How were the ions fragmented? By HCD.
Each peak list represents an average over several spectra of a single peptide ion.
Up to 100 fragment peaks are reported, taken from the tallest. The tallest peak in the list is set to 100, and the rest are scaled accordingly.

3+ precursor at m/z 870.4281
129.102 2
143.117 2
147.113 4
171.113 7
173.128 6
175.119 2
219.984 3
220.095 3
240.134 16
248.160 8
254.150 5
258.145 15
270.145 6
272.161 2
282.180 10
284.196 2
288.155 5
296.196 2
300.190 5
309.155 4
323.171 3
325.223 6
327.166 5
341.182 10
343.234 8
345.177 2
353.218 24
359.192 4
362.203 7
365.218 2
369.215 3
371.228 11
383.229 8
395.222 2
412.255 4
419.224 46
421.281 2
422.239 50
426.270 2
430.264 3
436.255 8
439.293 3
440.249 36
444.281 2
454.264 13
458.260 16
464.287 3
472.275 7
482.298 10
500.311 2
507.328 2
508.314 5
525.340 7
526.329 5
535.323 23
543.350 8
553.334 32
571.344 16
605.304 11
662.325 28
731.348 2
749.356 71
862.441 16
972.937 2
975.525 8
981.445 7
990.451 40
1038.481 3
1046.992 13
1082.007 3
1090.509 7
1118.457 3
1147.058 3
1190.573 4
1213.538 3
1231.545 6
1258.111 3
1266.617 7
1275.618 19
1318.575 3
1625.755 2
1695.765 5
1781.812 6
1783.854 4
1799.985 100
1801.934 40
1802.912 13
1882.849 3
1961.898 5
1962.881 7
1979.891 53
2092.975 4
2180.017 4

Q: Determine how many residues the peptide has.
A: Residue count: 26.

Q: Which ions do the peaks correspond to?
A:
y1 +K: 147.113
y2 +T: 248.160
y3 +N: 362.203
y4 +G: 419.224
y5 +W: 605.304
y6 +G: 662.325
y7 +S: 749.356
y8 +I: 862.441
y9 +L: 975.525
b2 +VA: 171.113
b3 +S: 258.145
b4 +I: 371.228
b5 +S: 458.260
b6 +L: 571.344
y1-H2O: 129.102
y3-NH3: 345.177
y7-H2O: 731.348
b3-H2O: 240.134
b4-H2O: 353.218
b5-H2O: 440.249
b6-H2O: 553.334
a2: 143.117
a4: 343.234
a5: 430.264
a6: 543.350
ASI-H2O internal: 254.150
SIS-H2O internal: 270.145
ASI internal: 272.161
SIS internal: 288.155
ASIS internal: 359.192

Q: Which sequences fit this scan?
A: VASISLPTSC(+57.02)ASAGTQCLISGWGNTK (99%)